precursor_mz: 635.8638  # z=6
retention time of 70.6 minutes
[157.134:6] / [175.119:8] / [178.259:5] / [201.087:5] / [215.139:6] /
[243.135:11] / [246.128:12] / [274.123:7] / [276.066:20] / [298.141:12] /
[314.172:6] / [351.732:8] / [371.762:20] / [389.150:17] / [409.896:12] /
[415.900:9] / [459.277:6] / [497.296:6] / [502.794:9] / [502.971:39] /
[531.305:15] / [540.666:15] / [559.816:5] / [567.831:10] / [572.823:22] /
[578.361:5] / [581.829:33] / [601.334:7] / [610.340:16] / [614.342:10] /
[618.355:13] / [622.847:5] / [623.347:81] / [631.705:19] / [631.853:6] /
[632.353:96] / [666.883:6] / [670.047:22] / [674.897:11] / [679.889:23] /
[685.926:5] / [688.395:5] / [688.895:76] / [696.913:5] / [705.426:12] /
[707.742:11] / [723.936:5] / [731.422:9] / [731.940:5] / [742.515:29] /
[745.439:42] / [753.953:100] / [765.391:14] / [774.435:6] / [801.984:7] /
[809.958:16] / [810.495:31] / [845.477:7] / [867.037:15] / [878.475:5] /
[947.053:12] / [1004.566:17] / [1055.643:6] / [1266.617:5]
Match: (+229.16)-K(+229.16)DGSASGTTLLEALDC(+57.02)ILPPTRPTDK(+229.16)PLR
Estimated confidence: 0.99
Calculated mass: 3809.1329 Da; Mass error: +1.6 ppm; Intensity explained: 82%; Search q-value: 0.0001; Neutral mass: 3809.139 Da
Marked peaks:
[157.134:6] ? / [175.119:8] y1 / [178.259:5] ? / [201.087:5] internal-EA / [215.139:6] internal-TL /
[243.135:11] internal-LE / [246.128:12] internal-C(+57.02)I-CO / [274.123:7] internal-C(+57.02)I / [276.066:20] internal-DC(+57.02) / [298.141:12] ? /
[314.172:6] internal-LEA / [351.732:8] b2++ / [371.762:20] y4++ / [389.150:17] internal-LDC(+57.02) / [409.896:12] ? /
[415.900:9] ? / [459.277:6] b5++ / [497.296:6] ? / [502.794:9] b6++ / [502.971:39] y11+++ /
[531.305:15] b7++ / [540.666:15] y12+++ / [559.816:5] ? / [567.831:10] ? / [572.823:22] b8-H2O++ /
[578.361:5] y13+++ / [581.829:33] b8++ / [601.334:7] ? / [610.340:16] ? / [614.342:10] ? /
[618.355:13] ? / [622.847:5] ? / [623.347:81] b9-H2O++ / [631.705:19] y14+++ / [631.853:6] ? /
[632.353:96] b9++ / [666.883:6] ? / [670.047:22] y15+++ / [674.897:11] ? / [679.889:23] b10-H2O++ /
[685.926:5] ? / [688.395:5] ? / [688.895:76] b10++ / [696.913:5] y10-NH3++ / [705.426:12] y10++ /
[707.742:11] y16+++ / [723.936:5] ? / [731.422:9] y17+++ / [731.940:5] ? / [742.515:29] y4 /
[745.439:42] b11++ / [753.953:100] y11++ / [765.391:14] ? / [774.435:6] y18+++ / [801.984:7] y12-NH3++ /
[809.958:16] b12++ / [810.495:31] y12++ / [845.477:7] b13++ / [867.037:15] y13++ / [878.475:5] ? /
[947.053:12] y14++ / [1004.566:17] ? / [1055.643:6] y7 / [1266.617:5] ?

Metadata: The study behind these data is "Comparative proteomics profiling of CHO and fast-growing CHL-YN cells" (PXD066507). The sample was prepared from Cricetulus griseus. Sample conditions: tmt channels: CHO-K1-IgG cells, CHL-YN-IgG cells, lung tissue (triplicates); fraction: 24. Digestion protease: trypsin. Mass spectrometer Orbitrap Fusion Lumos, fragmentation HCD.